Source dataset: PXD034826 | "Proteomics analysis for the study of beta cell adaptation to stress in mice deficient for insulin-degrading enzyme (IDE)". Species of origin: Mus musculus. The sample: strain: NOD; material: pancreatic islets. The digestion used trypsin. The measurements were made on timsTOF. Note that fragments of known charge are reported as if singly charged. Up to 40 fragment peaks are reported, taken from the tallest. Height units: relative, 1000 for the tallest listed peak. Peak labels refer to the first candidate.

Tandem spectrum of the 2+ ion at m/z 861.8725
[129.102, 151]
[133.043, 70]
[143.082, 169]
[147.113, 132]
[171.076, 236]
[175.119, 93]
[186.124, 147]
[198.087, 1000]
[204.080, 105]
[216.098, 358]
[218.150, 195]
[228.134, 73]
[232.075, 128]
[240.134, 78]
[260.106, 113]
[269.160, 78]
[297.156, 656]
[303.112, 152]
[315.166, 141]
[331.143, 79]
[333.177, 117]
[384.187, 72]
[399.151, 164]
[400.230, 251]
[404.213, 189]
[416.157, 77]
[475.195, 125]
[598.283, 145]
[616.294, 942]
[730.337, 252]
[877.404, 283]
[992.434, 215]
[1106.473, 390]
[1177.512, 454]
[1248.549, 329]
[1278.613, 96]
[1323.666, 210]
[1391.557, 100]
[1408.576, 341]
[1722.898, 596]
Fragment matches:
147.113	y1
218.150	y2
333.177	y3
404.213	y4
616.294	y6
730.337	y7
877.404	y8
992.434	y9
1106.473	y10
1177.512	y11
1248.549	y12
1408.576	y13
216.098	b2
315.166	b3
475.195	b4
129.102	y1-H2O
598.283	y6-H2O
1391.557	y13-NH3
198.087	b2-H2O
297.156	b3-H2O
143.082	int. AA
204.080	int. C[Carbamidomethyl]A-CO
232.075	int. C[Carbamidomethyl]A
260.106	int. VC[Carbamidomethyl]
303.112	int. C[Carbamidomethyl]AA
331.143	int. VC[Carbamidomethyl]A
399.151	int. PDAD
133.043	Imm-C(cam)
Peptide candidates:
  [Carbamidomethyl]-GTVC[Carbamidomethyl]AANDFNPDADAK [likely, 70%]
Measured neutral mass: 1721.730 Da